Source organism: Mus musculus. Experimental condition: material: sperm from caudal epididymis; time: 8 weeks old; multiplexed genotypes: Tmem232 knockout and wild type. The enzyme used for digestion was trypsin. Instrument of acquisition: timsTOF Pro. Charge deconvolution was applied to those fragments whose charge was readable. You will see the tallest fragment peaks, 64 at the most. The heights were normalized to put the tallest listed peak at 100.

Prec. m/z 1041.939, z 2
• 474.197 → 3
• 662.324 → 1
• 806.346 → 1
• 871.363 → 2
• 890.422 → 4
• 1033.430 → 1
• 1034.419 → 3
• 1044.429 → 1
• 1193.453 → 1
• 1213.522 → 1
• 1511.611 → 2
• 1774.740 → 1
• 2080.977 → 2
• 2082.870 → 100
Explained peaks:
662.324	y6
890.422	y8
1213.522	y10
474.197	b3
1033.430	b7
1193.453	b8
2082.870	parent
Shortlist: {"YFYVC(cam)HYC(cam)PMGNNVMK": "90%"}
Modifications: carbamidomethylation on C5 and carbamidomethylation on C8
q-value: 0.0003
Source protein: Cysteine-rich secretory protein 2 (Crisp2, P16563)
Taxon: Mus musculus
Residues whose order the peaks leave open: Y1-Y3, V4-H6, P9-M10, G11-K16